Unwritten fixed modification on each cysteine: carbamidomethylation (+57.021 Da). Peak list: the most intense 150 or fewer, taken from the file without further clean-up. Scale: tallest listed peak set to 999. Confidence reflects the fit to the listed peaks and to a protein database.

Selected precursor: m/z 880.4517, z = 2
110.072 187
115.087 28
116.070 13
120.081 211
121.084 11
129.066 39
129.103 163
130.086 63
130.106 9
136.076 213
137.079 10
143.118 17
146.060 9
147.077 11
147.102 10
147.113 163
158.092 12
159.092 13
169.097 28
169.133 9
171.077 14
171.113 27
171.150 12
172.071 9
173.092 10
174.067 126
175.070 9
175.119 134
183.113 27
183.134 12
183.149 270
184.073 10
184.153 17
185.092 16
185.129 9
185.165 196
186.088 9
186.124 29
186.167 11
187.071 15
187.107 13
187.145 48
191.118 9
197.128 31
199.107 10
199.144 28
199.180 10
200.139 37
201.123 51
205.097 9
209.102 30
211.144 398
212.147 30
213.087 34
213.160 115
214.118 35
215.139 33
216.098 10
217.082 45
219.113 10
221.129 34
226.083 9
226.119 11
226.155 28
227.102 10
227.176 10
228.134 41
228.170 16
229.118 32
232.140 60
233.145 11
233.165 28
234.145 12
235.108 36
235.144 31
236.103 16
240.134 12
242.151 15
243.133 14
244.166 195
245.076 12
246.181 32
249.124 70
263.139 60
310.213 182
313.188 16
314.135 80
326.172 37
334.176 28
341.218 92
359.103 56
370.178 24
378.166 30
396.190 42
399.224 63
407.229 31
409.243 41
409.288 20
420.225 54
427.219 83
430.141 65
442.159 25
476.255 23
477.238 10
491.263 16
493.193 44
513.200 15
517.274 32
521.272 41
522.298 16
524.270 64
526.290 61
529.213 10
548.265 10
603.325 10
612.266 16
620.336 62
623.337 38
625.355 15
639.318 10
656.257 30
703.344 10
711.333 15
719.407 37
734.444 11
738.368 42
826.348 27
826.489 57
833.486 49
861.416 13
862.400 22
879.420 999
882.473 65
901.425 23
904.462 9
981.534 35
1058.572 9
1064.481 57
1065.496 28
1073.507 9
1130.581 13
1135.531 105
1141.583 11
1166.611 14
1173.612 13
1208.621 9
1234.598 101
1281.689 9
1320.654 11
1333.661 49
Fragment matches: 129.103 y1-H2O | 130.086 y1-NH3 | 130.106 y1-H2O isotope | 136.076 Y immonium | 137.079 Y immonium isotope | 147.113 y1 | 217.082 b2 | 228.170 y2-H2O | 246.181 y2 | 310.213 int PLV | 314.135 b3 | 326.172 int DPL | 334.176 int VAY | 378.166 int YDV | 399.224 a4 | 409.243 y3 | 427.219 b4 | 442.159 int YYD | 493.193 int YDVD | 513.200 int AYYD | 524.270 y4 | 526.290 b5 | 623.337 y5 | 625.355 b6 | 738.368 y6 | 901.425 y7 | 1064.481 y8 | 1135.531 y9 | 1234.598 y10 | 1333.661 y11
First choice: TDPLVVAYYDVDYVK
Confidence: 90%
Modifications: none
Calculated mass: 1758.8716 Da
Explained intensity: 26%
Backbone bonds with an ion: 13 of 14
Termini: one end was not made by the enzyme
Residues whose order the peaks leave open: T1-D2

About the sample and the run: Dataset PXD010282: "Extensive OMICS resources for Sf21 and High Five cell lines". Species listed for the study: Spodoptera frugiperda and Trichoplusia ni. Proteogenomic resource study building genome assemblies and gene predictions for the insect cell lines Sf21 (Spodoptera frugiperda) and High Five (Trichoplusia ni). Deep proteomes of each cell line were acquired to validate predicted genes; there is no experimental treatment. Conditions of this sample: strain: Sf21; material: cells; extract: tryptic peptides, high pH reversed-phase prefractionated; method: MaxQuant Andromeda peak list, HCD FTMS. The proteins were cleaved with trypsin. The peak lists were processed by MaxQuant, which moves fragments of known charge to their 1+ m/z.